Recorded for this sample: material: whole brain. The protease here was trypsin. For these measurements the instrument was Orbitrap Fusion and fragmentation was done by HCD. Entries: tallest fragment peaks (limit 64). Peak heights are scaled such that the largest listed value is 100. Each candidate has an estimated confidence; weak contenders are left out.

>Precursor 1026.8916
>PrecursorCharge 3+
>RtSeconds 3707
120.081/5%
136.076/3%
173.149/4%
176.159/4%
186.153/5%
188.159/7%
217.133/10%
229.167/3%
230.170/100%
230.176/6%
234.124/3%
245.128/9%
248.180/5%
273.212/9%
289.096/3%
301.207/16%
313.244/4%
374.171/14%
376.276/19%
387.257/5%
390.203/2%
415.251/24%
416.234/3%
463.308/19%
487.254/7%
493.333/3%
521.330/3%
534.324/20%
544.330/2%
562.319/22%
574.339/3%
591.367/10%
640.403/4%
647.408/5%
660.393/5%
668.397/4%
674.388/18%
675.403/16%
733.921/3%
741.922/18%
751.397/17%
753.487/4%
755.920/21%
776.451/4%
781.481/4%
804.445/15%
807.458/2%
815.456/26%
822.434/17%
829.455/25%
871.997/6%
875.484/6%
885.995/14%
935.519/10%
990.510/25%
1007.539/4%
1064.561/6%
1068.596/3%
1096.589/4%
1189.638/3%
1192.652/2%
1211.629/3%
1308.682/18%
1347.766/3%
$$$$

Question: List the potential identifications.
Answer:
1) [TMT6plex]-ANFIEADK[TMT6plex]YFLPFELAC[Carbamidomethyl]QSK[TMT6plex]: high

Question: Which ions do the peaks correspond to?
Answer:
immonium F 120.081
immonium Y 136.076
int PF-CO 217.133
cleaved tag 230.170
int PF 245.128
a1 273.212
int C[Carbamidomethyl]Q 289.096
b1 301.207
int PFE 374.171
y1 376.276
a2 387.257
int FIE 390.203
b2 415.251
y2 463.308
int LPFE 487.254
int K[TMT6plex]Y-CO 493.333
int K[TMT6plex]Y 521.330
a3 534.324
int ADK[TMT6plex] 544.330
b3 562.319
y3-NH3 574.339
y3 591.367
a4 647.408
int K[TMT6plex]YF 668.397
b8²⁺ 674.388
b4 675.403
y4 751.397
b9²⁺ 755.920
a5 776.451
int K[TMT6plex]YFL 781.481
b5 804.445
y5 822.434
b10²⁺ 829.455
b6 875.484
b11²⁺ 885.995
y6 935.519
b7 990.510
y7 1064.561
y8 1211.629
y9 1308.682
b8 1347.766

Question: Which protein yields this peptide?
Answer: Brefeldin A-inhibited guanine nucleotide-exchange protein 2 (Arfgef2, Q7TSU1), residues 60 to 79.